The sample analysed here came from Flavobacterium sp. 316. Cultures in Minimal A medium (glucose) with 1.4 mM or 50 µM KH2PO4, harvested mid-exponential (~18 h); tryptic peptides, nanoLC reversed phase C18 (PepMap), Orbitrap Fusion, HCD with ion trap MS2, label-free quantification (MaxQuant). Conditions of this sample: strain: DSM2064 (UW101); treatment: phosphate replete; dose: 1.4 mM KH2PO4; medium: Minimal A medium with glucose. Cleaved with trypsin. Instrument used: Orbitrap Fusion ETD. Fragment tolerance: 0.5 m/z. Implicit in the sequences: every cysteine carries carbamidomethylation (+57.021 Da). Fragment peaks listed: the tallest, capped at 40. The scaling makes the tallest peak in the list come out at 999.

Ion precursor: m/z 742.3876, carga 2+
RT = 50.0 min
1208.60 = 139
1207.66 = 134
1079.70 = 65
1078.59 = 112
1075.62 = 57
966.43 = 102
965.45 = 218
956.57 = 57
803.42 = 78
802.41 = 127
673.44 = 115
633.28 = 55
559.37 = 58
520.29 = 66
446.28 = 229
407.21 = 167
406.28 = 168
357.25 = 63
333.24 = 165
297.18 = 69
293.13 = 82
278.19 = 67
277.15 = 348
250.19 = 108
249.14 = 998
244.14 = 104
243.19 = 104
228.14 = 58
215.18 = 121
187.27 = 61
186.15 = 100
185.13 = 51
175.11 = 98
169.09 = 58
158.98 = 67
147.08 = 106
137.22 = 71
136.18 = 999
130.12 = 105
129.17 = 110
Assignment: YIELYENILGEK
Match confidence: fair
Also possible: YIELYENIIGEK [speculative]
Leucine and isoleucine cannot be told apart here.
Measured neutral mass: 1482.761 Da
Peak labels for the leading candidate: 129.17: y1-H2O | 147.08: y1 | 249.14: a2 | 277.15: b2 | 333.24: y3 | 406.28: b3 | 446.28: y4 | 559.37: y5 | 673.44: y6 | 802.41: y7 | 803.42: y7 M+1 | 965.45: y8 | 966.43: y8 M+1 | 1078.59: y9 | 1079.70: y9 M+1 | 1207.66: y10 | 1208.60: b10